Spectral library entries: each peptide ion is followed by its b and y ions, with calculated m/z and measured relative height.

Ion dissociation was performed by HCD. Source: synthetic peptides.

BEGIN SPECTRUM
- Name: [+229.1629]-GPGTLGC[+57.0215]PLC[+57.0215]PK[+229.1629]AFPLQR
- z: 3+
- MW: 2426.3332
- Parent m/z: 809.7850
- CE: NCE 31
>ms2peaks
1. 175.12 <70> "y1"
2. 287.19 <44> "b1"
3. 303.18 <7> "y2"
4. 441.27 <9> "b3"
5. 513.31 <42> "y4"
6. 542.31 <22> "b4"
7. 593.37 <67> "y8(2+)"
8. 660.38 <23> "y5"
9. 673.38 <42> "y9(2+)"
10. 712.42 <30> "b6"
11. 731.42 <26> "y6"
12. 778.45 <94> "y11(2+)"
13. 848.97 <30> "b12(2+)"
14. 858.47 <13> "y12(2+)"
15. 872.45 <100> "b7"
16. 884.49 <43> "b13(2+)"
17. 886.98 <25> "y13(2+)"
18. 943.52 <23> "y14(2+)"
19. 958.02 <67> "b14(2+)"
20. 1022.56 <10> "y16(2+)"
21. 1063.09 <16> "b16(2+)"
22. 1071.08 <47> "y17(2+)"
23. 1082.59 <38> "b9"
24. 1088.68 <9> "y7"
25. 1127.12 <44> "b17(2+)"
26. 1185.73 <75> "y8"
27. 1242.62 <24> "b10"
28. 1345.76 <32> "y9"
29. 1555.90 <18> "y11"
END SPECTRUM

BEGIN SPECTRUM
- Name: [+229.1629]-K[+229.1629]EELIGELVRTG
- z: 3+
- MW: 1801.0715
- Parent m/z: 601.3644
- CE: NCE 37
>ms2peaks
1. 177.09 <13> "y2"
2. 294.22 <11> "b1(2+)"
3. 333.19 <6> "y3"
4. 358.74 <28> "b2(2+)"
5. 423.26 <96> "b3(2+)"
6. 432.26 <6> "y4"
7. 479.80 <55> "b4(2+)"
8. 536.34 <29> "b5(2+)"
9. 545.34 <23> "y5"
10. 564.86 <28> "b6(2+)"
11. 629.38 <100> "b7(2+)"
12. 674.38 <6> "y6"
13. 685.92 <39> "b8(2+)"
14. 716.47 <1> "b2"
15. 731.40 <42> "y7"
16. 735.45 <11> "b9(2+)"
17. 844.49 <21> "y8"
18. 845.51 <12> "b3"
19. 957.57 <12> "y9"
20. 958.60 <10> "b4"
21. 1086.62 <6> "y10"
22. 1215.66 <6> "y11"
23. 1257.75 <2> "b7"
END SPECTRUM

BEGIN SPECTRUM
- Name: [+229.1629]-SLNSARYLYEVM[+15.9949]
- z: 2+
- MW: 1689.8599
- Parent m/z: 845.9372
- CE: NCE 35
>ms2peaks
1. 166.05 <13> "y1"
2. 265.12 <9> "y2"
3. 317.20 <13> "b1"
4. 429.75 <12> "b6(2+)"
5. 430.29 <5> "b2"
6. 511.29 <5> "b7(2+)"
7. 544.33 <7> "b3"
8. 567.83 <9> "b8(2+)"
9. 631.36 <5> "b4"
10. 649.36 <17> "b9(2+)"
11. 702.40 <5> "b5"
12. 713.88 <100> "b10(2+)"
13. 763.41 <36> "b11(2+)"
14. 858.50 <2> "b6"
15. 1021.56 <1> "b7"
16. 1134.65 <3> "b8"
17. 1261.59 <2> "y10"
18. 1297.71 <3> "b9"
19. 1374.67 <2> "y11"
20. 1426.75 <9> "b10"
END SPECTRUM

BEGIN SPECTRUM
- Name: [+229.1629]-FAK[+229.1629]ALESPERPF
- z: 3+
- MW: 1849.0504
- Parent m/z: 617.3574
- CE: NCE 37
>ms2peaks
1. 166.09 <12> "y1"
2. 263.14 <73> "y2"
3. 377.24 <23> "b1"
4. 403.27 <17> "b3(2+)"
5. 419.24 <27> "y3"
6. 438.79 <36> "b4(2+)"
7. 448.28 <20> "b2"
8. 495.33 <45> "b5(2+)"
9. 559.85 <100> "b6(2+)"
10. 603.37 <96> "b7(2+)"
11. 645.34 <23> "y5"
12. 651.89 <7> "b8(2+)"
13. 701.90 <28> "y10(2+)"
14. 716.42 <81> "b9(2+)"
15. 732.37 <69> "y6"
16. 737.42 <50> "y11(2+)"
17. 805.53 <9> "b3"
18. 861.41 <29> "y7"
19. 974.49 <20> "y8"
20. 1045.53 <32> "y9"
21. 1118.70 <7> "b6"
END SPECTRUM

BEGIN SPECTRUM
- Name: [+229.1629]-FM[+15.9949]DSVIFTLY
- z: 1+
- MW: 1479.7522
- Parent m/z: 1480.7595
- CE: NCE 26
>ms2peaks
1. 377.24 <6> "b1"
2. 524.27 <7> "b2"
3. 639.30 <34> "b3"
4. 726.33 <11> "b4"
5. 825.40 <60> "b5"
6. 938.49 <100> "b6"
7. 1085.55 <90> "b7"
8. 1186.60 <63> "b8"
9. 1299.69 <66> "b9"
END SPECTRUM

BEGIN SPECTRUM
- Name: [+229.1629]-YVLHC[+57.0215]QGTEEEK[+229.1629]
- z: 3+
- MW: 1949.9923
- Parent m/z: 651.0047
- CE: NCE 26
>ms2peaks
1. 371.73 <31> "b4(2+)"
2. 376.28 <44> "y1"
3. 451.74 <53> "b5(2+)"
4. 492.30 <13> "b2"
5. 505.32 <58> "y2"
6. 515.77 <93> "b6(2+)"
7. 525.27 <11> "y7(2+)"
8. 594.81 <47> "b8(2+)"
9. 634.36 <60> "y3"
10. 659.33 <76> "b9(2+)"
11. 673.81 <16> "y9(2+)"
12. 723.85 <42> "b10(2+)"
13. 742.44 <78> "b4"
14. 763.40 <62> "y4"
15. 788.37 <27> "b11(2+)"
16. 864.45 <29> "y5"
17. 921.47 <100> "y6"
18. 1049.53 <27> "y7"
19. 1209.56 <18> "y8"
END SPECTRUM

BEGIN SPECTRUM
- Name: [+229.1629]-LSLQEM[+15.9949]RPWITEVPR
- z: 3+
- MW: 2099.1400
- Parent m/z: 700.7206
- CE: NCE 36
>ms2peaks
1. 175.12 <40> "y1"
2. 272.17 <27> "y2"
3. 343.25 <27> "b1"
4. 371.24 <47> "y3"
5. 430.29 <20> "b2"
6. 499.28 <13> "y8(2+)"
7. 500.28 <7> "y4"
8. 543.37 <27> "b3"
9. 552.31 <13> "b7(2+)"
10. 577.33 <13> "y9(2+)"
11. 601.33 <27> "y5"
12. 650.85 <20> "y10(2+)"
13. 671.43 <33> "b4"
14. 714.41 <20> "y6"
15. 800.47 <60> "b5"
16. 865.46 <27> "b12(2+)"
17. 915.00 <7> "b13(2+)"
18. 963.52 <7> "b14(2+)"
19. 997.55 <100> "y8"
END SPECTRUM

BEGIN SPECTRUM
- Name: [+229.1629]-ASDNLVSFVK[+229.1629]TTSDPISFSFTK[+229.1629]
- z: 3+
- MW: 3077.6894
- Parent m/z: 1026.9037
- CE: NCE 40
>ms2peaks
1. 301.21 <30> "b1"
2. 376.28 <52> "y1"
3. 388.24 <14> "b2"
4. 477.32 <44> "y2"
5. 503.27 <84> "b3"
6. 617.31 <67> "b4"
7. 624.39 <28> "y3"
8. 711.42 <38> "y4"
9. 730.39 <70> "b5"
10. 760.45 <21> "b10(2+)"
11. 810.97 <10> "b11(2+)"
12. 829.46 <48> "b6"
13. 858.49 <22> "y5"
14. 861.50 <17> "b12(2+)"
15. 905.01 <7> "b13(2+)"
16. 916.49 <30> "b7"
17. 945.52 <48> "y6"
18. 959.04 <6> "y13(2+)"
19. 962.53 <85> "b14(2+)"
20. 1008.57 <10> "y14(2+)"
21. 1011.05 <3> "b15(2+)"
22. 1058.61 <8> "y7"
23. 1063.56 <21> "b8"
24. 1067.59 <5> "b16(2+)"
25. 1082.11 <2> "y15(2+)"
26. 1111.11 <2> "b17(2+)"
27. 1125.62 <6> "y16(2+)"
28. 1155.66 <100> "y8"
29. 1162.63 <22> "b9"
30. 1175.16 <2> "y17(2+)"
31. 1184.64 <2> "b18(2+)"
32. 1270.69 <7> "y9"
33. 1288.72 <3> "y19(2+)"
34. 1357.72 <7> "y10"
35. 1458.77 <6> "y11"
36. 1519.89 <3> "b10"
37. 1559.82 <5> "y12"
38. 1924.04 <2> "b14"
END SPECTRUM

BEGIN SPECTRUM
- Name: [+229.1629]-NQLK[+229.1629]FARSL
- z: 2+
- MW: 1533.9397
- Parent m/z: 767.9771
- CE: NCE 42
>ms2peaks
1. 132.10 <3> "y1"
2. 219.13 <6> "y2"
3. 344.21 <100> "b1"
4. 375.24 <19> "y3"
5. 446.27 <22> "y4"
6. 471.81 <32> "b4(2+)"
7. 472.27 <98> "b2"
8. 475.80 <5> "y6(2+)"
9. 545.34 <32> "b5(2+)"
10. 580.86 <35> "b6(2+)"
11. 585.36 <60> "b3"
12. 593.34 <26> "y5"
13. 596.37 <6> "y8(2+)"
14. 658.91 <35> "b7(2+)"
15. 702.43 <17> "b8(2+)"
16. 942.61 <9> "b4"
17. 950.60 <26> "y6"
18. 1063.68 <20> "y7"
19. 1160.72 <12> "b6"
20. 1191.74 <22> "y8"
END SPECTRUM

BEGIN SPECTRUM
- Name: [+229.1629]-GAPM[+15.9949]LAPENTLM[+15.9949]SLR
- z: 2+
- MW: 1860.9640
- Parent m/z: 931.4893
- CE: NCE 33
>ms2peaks
1. 175.12 <18> "y1"
2. 287.19 <23> "b1"
3. 288.20 <6> "y2"
4. 358.23 <100> "b2"
5. 375.24 <6> "y3"
6. 455.28 <3> "b3"
7. 522.27 <2> "y4"
8. 602.32 <5> "b4"
9. 635.35 <2> "y5"
10. 715.40 <9> "b5"
11. 752.88 <2> "y13(2+)"
12. 786.44 <29> "b6"
13. 850.45 <4> "y7"
14. 1012.53 <25> "b8"
15. 1076.54 <15> "y9"
16. 1147.58 <5> "y10"
17. 1260.66 <2> "y11"
18. 1504.75 <3> "y13"
END SPECTRUM

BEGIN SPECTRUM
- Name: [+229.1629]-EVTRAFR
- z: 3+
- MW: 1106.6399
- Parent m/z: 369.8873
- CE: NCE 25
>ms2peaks
1. 175.12 <100> "y1"
2. 275.17 <7> "y4(2+)"
3. 322.19 <31> "y2"
4. 325.69 <7> "y5(2+)"
5. 358.22 <70> "b4(2+)"
6. 359.21 <93> "b1"
7. 375.22 <96> "y6(2+)"
8. 393.22 <95> "y3"
9. 393.74 <23> "b5(2+)"
10. 458.28 <93> "b2"
11. 467.27 <57> "b6(2+)"
12. 559.33 <21> "b3"
END SPECTRUM

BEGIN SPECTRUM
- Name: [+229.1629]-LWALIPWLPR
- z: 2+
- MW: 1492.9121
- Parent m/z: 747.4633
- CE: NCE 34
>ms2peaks
1. 175.12 <13> "y1"
2. 272.17 <30> "y2"
3. 343.25 <89> "b1"
4. 385.26 <7> "y3"
5. 529.33 <35> "b2"
6. 571.34 <3> "y4"
7. 600.37 <48> "b3"
8. 668.39 <65> "y5"
9. 713.45 <84> "b4"
10. 781.47 <22> "y6"
11. 826.54 <100> "b5"
12. 894.56 <25> "y7"
13. 923.59 <2> "b6"
14. 965.59 <43> "y8"
15. 1109.67 <10> "b7"
16. 1151.67 <79> "y9"
17. 1222.76 <4> "b8"
END SPECTRUM

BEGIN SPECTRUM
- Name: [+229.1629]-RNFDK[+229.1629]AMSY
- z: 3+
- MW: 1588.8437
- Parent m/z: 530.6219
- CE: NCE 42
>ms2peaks
1. 182.08 <40> "y1"
2. 193.64 <12> "b1(2+)"
3. 250.66 <12> "b2(2+)"
4. 269.11 <29> "y2"
5. 324.19 <4> "b3(2+)"
6. 381.71 <100> "b4(2+)"
7. 386.27 <9> "b1"
8. 500.31 <3> "b2"
9. 560.34 <19> "b5(2+)"
10. 595.86 <17> "b6(2+)"
11. 647.38 <17> "b3"
12. 661.38 <6> "b7(2+)"
13. 762.41 <60> "b4"
14. 828.45 <15> "y5"
15. 943.48 <3> "y6"
16. 1090.54 <3> "y7"
END SPECTRUM

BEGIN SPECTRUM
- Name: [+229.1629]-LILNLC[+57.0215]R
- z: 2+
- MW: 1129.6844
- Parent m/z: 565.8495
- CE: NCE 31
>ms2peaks
1. 175.12 <100> "y1"
2. 335.15 <11> "y2"
3. 343.25 <91> "b1"
4. 448.23 <9> "y3"
5. 456.34 <80> "b2"
6. 562.28 <19> "y4"
7. 569.42 <62> "b3"
END SPECTRUM